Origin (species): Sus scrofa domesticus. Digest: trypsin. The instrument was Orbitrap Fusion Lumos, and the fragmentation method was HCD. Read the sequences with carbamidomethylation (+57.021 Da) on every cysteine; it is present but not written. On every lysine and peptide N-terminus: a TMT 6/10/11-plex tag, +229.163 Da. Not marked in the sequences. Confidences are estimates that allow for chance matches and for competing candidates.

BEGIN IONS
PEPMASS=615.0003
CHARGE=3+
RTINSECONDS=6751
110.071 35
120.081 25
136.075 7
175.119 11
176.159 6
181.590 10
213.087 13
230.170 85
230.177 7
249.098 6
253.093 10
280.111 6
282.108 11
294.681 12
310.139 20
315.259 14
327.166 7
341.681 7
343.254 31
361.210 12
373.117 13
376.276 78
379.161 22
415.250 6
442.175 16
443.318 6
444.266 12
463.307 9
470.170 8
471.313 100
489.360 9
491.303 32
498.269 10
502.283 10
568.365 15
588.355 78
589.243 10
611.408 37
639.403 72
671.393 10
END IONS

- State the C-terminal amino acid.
  It is lysine (K).

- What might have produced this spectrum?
  IQPAPPDCFPDK
Reliability: confident, 99%

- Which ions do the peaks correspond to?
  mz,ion
120.081,imm F
213.087,PD internal
230.170,cleaved tag
294.681,y3^2
310.139,PPD internal
315.259,a1
343.254,b1
373.117,PDC internal
376.276,y1
443.318,a2
470.170,PPDC internal
471.313,b2
491.303,y2
568.365,b3
588.355,y3
611.408,a4
639.403,b4

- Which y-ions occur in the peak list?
  y1, y2 and y3.

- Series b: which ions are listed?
  b1, b2, b3 and b4.

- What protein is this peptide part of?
  Filamin C (FLNC, A0A8D0QL10), residues 680 to 691 (other genes whose proteins hold it: 10).